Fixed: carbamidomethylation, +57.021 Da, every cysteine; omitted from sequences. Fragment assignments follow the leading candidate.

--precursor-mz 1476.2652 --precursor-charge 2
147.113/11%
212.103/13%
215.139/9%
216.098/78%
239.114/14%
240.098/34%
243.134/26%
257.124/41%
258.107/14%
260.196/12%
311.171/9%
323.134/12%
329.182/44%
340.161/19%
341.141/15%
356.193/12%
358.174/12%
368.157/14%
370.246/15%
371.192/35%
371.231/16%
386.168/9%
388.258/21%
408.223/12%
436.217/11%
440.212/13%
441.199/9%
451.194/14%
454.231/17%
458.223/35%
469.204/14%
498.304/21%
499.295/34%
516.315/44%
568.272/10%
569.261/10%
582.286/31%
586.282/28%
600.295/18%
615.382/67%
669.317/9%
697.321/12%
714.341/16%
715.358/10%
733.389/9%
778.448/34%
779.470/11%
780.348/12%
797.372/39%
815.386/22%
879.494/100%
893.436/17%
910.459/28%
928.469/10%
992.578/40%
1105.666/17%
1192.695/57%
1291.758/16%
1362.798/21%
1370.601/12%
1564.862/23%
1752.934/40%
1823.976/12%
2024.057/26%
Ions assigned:
m/z 147.113: y_1
m/z 260.196: y_2
m/z 388.258: y_3
m/z 516.315: y_4
m/z 615.382: y_5
m/z 778.448: y_6
m/z 879.494: y_7
m/z 992.578: y_8
m/z 1105.666: y_9
m/z 1192.695: y_10
m/z 1291.758: y_11
m/z 1362.798: y_12
m/z 1564.862: y_14
m/z 1752.934: y_16
m/z 1823.976: y_17
m/z 2024.057: y_19
m/z 216.098: b_2
m/z 329.182: b_3
m/z 458.223: b_4
m/z 586.282: b_5
m/z 714.341: b_6
m/z 815.386: b_7
m/z 928.469: b_8
m/z 370.246: y_3-H2O
m/z 371.231: y_3-NH3
m/z 498.304: y_4-H2O
m/z 311.171: b_3-H2O
m/z 440.212: b_4-H2O
m/z 441.199: b_4-NH3
m/z 568.272: b_5-H2O
m/z 569.261: b_5-NH3
m/z 697.321: b_6-NH3
m/z 797.372: b_7-H2O
m/z 910.459: b_8-H2O
m/z 215.139: TI internal
m/z 240.098: EQ-H2O internal
m/z 243.134: LE internal
m/z 257.124: QQ internal
m/z 258.107: EQ internal
m/z 340.161: QQT-H2O internal
m/z 356.193: VQQ internal
m/z 358.174: QQT internal
m/z 368.157: EQQ-H2O internal
m/z 371.192: QLE internal
m/z 386.168: EQQ internal
Ranking:
  SQLEQQTIEAASTSDAVSLITYVQQLK - almost certain
Modifications: none | Elemental formula: C127H211N33O47 | Precursor error: +0.8 ppm | Neutral mass: 2950.516 Da | Order taken from the database: S1-Q2, E9-A10, S12-T13, S14-D15

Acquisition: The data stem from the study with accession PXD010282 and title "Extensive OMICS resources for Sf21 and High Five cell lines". Species listed for the study: Spodoptera frugiperda and Trichoplusia ni. The sample: strain: Sf21; material: cells; extract: tryptic peptides, high pH reversed-phase prefractionated; method: MaxQuant Andromeda peak list, HCD FTMS. Proteins were subjected to digestion with trypsin. Where isotope peaks gave a fragment's charge, it was converted to its singly charged m/z.